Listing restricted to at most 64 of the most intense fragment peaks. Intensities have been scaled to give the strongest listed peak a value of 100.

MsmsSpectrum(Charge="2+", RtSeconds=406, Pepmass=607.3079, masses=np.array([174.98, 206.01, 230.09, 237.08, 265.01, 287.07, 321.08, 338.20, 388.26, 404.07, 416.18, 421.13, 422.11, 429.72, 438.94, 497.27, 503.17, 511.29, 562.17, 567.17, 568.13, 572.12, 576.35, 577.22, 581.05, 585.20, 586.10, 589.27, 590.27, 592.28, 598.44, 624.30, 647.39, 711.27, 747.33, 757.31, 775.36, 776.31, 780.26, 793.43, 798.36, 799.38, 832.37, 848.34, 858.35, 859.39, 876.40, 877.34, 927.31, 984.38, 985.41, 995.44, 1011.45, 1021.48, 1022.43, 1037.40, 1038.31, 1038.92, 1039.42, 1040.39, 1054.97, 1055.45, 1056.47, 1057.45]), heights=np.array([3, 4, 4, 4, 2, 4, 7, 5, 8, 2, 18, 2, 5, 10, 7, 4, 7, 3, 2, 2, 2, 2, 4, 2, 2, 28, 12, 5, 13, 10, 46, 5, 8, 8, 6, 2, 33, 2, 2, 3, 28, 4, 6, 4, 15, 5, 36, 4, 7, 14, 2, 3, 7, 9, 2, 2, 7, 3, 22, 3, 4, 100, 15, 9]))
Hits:
1. [TMT6plex]-GESSGQTYR (confidence 99%)
Modified residues: a TMT 6/10/11-plex tag on the N-terminus; Formula: C47[13C]4H81N14[15N]O19; Monoisotopic mass: 1212.5938 Da; From protein: Ribonuclease R (rnr, P21499); Protein positions: 693-701; Precursor neutral mass: 1212.601 Da; Termini: one end was not made by the enzyme
Peak assignments: y1+ 174.98, b1+ 287.07, y2-NH3+ 321.08, y2+ 338.20, a2+ 388.26, b2+ 416.18, y3-H2O+ 421.13, y3-NH3+ 422.11, b3+ 503.17, y4+ 567.17, b4+ 590.27, parent-H2O++ 598.44, y5+ 624.30, b5+ 647.39, y6+ 711.27, a6+ 747.33, b6-H2O+ 757.31, b6+ 775.36, b6+ M+1 776.31, y7+ 798.36, y7+ M+1 799.38, a7+ 848.34, b7-H2O+ 858.35, b7+ 876.40, b7+ M+1 877.34, y8+ 927.31, a8+ 1011.45, b8-H2O+ 1021.48, b8+ 1039.42, b8+ M+1 1040.39

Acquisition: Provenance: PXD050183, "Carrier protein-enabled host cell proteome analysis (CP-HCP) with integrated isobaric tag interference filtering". Species of origin: Escherichia coli. Recorded for this sample: strain: DH5-alpha; material: cell lysate digest; medium: LB broth. The proteins had been digested by trypsin. For these measurements the instrument was Orbitrap Fusion and fragmentation was done by CID. Expect fragment mass errors of up to 0.5 m/z.